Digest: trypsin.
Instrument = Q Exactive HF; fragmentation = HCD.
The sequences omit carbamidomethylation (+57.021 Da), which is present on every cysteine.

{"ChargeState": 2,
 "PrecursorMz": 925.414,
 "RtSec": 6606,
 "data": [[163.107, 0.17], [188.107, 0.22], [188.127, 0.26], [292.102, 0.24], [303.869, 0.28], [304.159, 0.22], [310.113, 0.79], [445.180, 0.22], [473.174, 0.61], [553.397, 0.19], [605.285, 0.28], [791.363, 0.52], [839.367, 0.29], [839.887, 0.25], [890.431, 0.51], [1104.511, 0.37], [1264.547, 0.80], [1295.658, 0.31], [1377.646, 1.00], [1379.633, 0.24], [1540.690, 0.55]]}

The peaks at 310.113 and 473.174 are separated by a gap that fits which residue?
Here the gap is 163.061, a match for tyrosine (Y) with its residue mass of 163.063.

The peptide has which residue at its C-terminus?
Arginine, i.e. R.

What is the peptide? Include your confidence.
#1 GDHYLCDVVWATEER (0.99)

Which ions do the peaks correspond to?
* 292.102 = b3-H2O
* 304.159 = y2
* 310.113 = b3
* 445.180 = a4
* 473.174 = b4
* 605.285 = y5
* 791.363 = y6
* 890.431 = y7
* 1264.547 = y10
* 1377.646 = y11
* 1540.690 = y12